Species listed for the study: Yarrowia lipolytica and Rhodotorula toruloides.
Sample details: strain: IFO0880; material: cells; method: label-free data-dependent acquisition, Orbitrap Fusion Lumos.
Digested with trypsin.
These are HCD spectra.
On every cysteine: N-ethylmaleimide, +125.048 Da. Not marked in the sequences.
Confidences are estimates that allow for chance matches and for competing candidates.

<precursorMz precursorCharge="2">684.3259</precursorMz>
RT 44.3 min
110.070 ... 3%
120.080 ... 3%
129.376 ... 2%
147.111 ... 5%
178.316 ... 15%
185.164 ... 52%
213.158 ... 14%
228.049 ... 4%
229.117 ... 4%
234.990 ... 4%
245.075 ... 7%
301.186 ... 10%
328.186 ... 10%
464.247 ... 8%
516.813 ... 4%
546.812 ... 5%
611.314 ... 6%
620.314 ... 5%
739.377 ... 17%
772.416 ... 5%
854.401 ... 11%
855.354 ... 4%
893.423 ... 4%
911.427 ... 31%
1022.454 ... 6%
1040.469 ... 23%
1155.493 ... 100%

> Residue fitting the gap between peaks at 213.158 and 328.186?
The gap amounts to 115.028; the matching residue is aspartate (D) at residue mass 115.027.

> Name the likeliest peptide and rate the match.
VIDEGDGAFYGPK (almost certain)

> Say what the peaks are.
120.080 -> immonium F, 147.111 -> y1+, 185.164 -> a2+, 213.158 -> b2+, 229.117 -> internal ID, 245.075 -> internal DE, 301.186 -> y3+, 328.186 -> b3+, 464.247 -> y4+, 611.314 -> y5+, 739.377 -> y7+, 854.401 -> y8+, 893.423 -> y9-H2O+, 911.427 -> y9+, 1022.454 -> y10-H2O+, 1040.469 -> y10+, 1155.493 -> y11+

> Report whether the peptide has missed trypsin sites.
Missed sites: 0.

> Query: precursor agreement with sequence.
The m/z calculates to 684.3275, so the error is -2.4 ppm.

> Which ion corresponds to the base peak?
The signal at m/z 1155.493 is annotated y11+: the last 11 residues (DEGDGAFYGPK), charge 1+.